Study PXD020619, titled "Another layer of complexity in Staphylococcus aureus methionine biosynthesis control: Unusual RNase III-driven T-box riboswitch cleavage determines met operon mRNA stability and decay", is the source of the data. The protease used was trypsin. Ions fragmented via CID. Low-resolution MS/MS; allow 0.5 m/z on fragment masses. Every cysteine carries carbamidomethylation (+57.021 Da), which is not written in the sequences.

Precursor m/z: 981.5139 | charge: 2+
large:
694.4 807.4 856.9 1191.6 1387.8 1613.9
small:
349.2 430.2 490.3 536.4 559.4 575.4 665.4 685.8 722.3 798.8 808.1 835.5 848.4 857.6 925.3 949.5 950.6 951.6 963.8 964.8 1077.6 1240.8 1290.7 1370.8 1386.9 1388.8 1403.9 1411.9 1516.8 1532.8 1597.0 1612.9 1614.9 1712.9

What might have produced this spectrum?
LK(+8)VPEPVNQNIYEMNR(+10) (firm)

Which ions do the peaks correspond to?
y13^2 (807.4), y13 (1613.9), y11^2 (694.4), y14^2 (856.9), y11 (1387.8), y9 (1191.6), y5 (722.3), y7 (949.5), y11 isotope (1388.8), y13 isotope (1614.9), y14 (1712.9), b3 (349.2), y6 (835.5), y4 (559.4), b5 (575.4), y8 (1077.6), y3 (430.2), b12-NH3 (1386.9), y15^2 (925.3), b13 (1532.8), b12 (1403.9), y12 (1516.8), b11 (1240.8), y11-NH3 (1370.8), y10 (1290.7), y7 isotope (950.6)

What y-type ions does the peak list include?
y3, y4, y5, y6, y7, y8, y9, y10, y11, y12, y13, y14 and y15.